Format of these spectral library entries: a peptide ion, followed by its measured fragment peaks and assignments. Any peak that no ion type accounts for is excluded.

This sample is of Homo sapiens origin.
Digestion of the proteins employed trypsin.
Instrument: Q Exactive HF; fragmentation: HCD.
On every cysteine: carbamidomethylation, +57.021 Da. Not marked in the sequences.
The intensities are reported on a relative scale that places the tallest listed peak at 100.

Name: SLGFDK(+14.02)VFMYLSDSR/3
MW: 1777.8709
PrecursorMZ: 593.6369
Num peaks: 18
136.076 41 Y immonium
173.129 100 a2
175.119 26 y1
240.138 11 b3-H2O
245.126 9 y2-NH3
258.148 18 b3
262.153 76 y2
462.235 6 internal GFDK(+14.02)
464.213 29 y4
577.296 31 y5
630.333 10 y10 2+
740.366 28 y6
761.411 16 b7
789.890 56 y13 2+
871.390 14 y7
1018.453 22 y8
1039.510 14 b9
1117.525 12 y9
Estimated probability: 0.85